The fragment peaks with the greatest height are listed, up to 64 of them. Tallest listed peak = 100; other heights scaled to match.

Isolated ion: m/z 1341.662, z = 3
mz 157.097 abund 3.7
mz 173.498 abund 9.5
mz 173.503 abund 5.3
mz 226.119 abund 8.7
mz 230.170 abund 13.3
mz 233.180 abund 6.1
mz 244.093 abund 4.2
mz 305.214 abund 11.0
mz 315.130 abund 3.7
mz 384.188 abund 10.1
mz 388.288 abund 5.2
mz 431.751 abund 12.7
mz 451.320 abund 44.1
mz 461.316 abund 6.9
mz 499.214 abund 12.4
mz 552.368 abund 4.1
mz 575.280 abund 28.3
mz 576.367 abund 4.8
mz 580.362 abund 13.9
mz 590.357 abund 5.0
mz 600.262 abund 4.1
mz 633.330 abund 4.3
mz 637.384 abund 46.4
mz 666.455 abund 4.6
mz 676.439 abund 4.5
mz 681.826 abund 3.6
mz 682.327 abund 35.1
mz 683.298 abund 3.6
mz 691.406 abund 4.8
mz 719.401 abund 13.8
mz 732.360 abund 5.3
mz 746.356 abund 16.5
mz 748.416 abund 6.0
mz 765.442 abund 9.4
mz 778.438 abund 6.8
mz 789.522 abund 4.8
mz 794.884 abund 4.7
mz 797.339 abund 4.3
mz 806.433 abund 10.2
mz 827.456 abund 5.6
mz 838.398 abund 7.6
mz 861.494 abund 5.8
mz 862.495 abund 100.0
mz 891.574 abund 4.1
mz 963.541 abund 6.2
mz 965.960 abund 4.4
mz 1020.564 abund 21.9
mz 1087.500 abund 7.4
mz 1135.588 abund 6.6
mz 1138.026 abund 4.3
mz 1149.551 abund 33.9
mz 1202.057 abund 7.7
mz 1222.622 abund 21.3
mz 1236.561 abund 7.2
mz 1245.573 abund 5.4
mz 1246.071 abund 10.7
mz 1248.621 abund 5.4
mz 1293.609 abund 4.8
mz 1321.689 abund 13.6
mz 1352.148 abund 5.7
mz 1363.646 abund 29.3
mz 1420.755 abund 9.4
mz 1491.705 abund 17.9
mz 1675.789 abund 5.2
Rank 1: [TMTpro]-REESPMDVDQPSPSAQDTQSIVVSDGTPQGEK[TMTpro], very high, 99%
Mods: a TMTpro tag on the N-terminus and a TMTpro tag on K32; Calculated mass: 4021.9672 Da; Bond coverage: 26 of 31; Measured neutral mass: 4021.964 Da
Annotated peaks:
226.119  int(QP)
244.093  int(DQ)
305.214  cleaved tag
315.130  int(AQD)
384.188  int(PSAQ)
431.751  y5^2
451.320  y1
461.316  b1
499.214  int(PSAQD)
575.280  b7^2
580.362  y2
590.357  b2
600.262  int(PSAQDT)
637.384  y3
682.327  b9^2
691.406  a3
719.401  b3
746.356  b10^2
748.416  y4-NH3
765.442  y4
778.438  a4
794.884  b11^2
806.433  b4
838.398  b12^2
862.495  y5
963.541  y6
965.960  b15^2
1020.564  y7
1087.500  b17^2
1135.588  y8
1138.026  b18^2
1149.551  b7
1202.057  b19^2
1222.622  y9
1236.561  b20-H2O^2
1245.573  b20^2
1246.071  b20^2 13C
1248.621  b8
1293.609  b21-NH3^2
1321.689  y10
1363.646  b9
1420.755  y11
1491.705  b10
1675.789  b12

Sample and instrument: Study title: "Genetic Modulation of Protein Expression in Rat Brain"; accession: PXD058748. Source organism: Rattus norvegicus. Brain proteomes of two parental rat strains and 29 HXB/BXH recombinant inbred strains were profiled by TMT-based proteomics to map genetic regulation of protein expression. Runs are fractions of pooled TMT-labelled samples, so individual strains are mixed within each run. Experimental condition: material: whole brain. Digestion of the proteins employed trypsin. Acquisition: HCD on Orbitrap Fusion.